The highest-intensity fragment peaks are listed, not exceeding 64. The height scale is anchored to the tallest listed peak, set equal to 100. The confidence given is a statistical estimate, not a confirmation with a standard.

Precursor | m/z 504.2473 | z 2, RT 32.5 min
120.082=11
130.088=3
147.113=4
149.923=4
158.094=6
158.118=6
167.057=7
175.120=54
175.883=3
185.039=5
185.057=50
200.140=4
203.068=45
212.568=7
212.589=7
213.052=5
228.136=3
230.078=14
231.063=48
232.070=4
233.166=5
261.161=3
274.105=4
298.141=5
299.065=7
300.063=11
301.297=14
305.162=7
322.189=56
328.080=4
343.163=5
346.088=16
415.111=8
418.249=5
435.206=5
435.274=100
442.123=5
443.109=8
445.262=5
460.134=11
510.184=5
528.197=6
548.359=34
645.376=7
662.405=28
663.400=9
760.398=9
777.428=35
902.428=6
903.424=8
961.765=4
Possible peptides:
* DDDNILFR | high, 99%
Calculated mass: 1006.4720 Da | Precursor error: +8.0 ppm | Backbone bonds with an ion: 6 of 7 | Protein's organism: Homo sapiens | Order not shown by the fragments: none
Annotation: 175.120 y1 +R; 322.189 y2 +F; 435.274 y3 +L; 548.359 y4 +I; 662.405 y5 +N; 777.428 y6 +D; 231.063 b2 +DD; 346.088 b3 +D; 460.134 b4 +N; 158.094 y1-NH3; 305.162 y2-NH3; 418.249 y3-NH3; 645.376 y5-NH3; 760.398 y6-NH3; 213.052 b2-H2O; 328.080 b3-H2O; 442.123 b4-H2O; 443.109 b4-NH3; 203.068 a2; 200.140 internal NI-CO; 228.136 internal NI; 230.078 internal DN; 233.166 internal LF-CO; 261.161 internal LF; 343.163 internal DNI; 120.082 imm F

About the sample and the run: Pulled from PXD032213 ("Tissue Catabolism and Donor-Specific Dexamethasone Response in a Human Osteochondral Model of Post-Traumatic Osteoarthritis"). The sample under study is from Homo sapiens. Sample details: material: explant culture medium; clinical group: normal (Collins grade 0-1); treatment: mechanical injury + TNF-alpha/IL-6/sIL-6R; dose: 60% strain impact; 25 ng/mL TNF-alpha + 50 ng/mL IL-6 + 250 ng/mL sIL-6R; time: pooled medium days 3-21; medium: low-glucose phenol red-free DMEM. Proteolytic enzyme: trypsin. Mass spectrometer: Q Exactive HF-X. Fragmentation method: HCD.